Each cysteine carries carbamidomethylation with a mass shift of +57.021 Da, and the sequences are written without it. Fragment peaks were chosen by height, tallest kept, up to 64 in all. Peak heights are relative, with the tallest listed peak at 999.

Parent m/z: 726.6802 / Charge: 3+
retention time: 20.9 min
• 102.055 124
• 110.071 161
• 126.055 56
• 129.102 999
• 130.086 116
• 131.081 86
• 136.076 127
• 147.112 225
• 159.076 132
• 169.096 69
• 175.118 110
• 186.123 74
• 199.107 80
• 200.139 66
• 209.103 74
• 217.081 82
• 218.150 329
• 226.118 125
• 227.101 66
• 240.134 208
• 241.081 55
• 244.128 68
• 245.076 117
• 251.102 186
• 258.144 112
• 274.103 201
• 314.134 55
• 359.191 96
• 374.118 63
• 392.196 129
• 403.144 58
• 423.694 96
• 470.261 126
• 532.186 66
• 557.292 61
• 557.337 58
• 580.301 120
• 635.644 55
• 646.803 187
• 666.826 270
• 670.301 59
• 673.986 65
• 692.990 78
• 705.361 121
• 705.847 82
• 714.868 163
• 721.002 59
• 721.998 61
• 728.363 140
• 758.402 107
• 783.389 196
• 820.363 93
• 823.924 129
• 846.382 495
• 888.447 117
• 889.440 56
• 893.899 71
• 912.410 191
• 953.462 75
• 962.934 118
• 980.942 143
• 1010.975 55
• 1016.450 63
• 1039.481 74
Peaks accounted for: y1-H2O 129.10 | y8 846.38 | y2 218.15 | b12^2 666.83 | y1 147.11 | b3 274.10 | b18^2 980.94 | b2 159.08 | y15^2 823.92 | imm(E) 102.06 | y11^2 580.30 | y16^2 888.45 | y1-NH3 130.09 | y14^2 758.40 | y8^2 423.69 | a2 131.08 | y19^3 692.99 | b5 532.19 | y2-H2O 200.14 | y18^3 673.99 | int(DEE) 374.12 | parent-NH3^3 721.00 | b4 403.14 | y17^3 635.64 | int(PES) 314.13
Assignment: TGDEEMLKDKGKPESEGEAK
Posterior probability: 0.90
Other possibilities: none close
Modifications: none; Formula: C89H148N24O37S; Calculated monoisotopic mass: 2177.0158 Da; Explained intensity: 51%; Bonds covered: 10 of 19; Taxon: Homo sapiens; Order not shown by the fragments: L7-D9, K10-K12, P13-E18

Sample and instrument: The material is from Homo sapiens. Proteolysis: trypsin. Acquired with HCD fragmentation.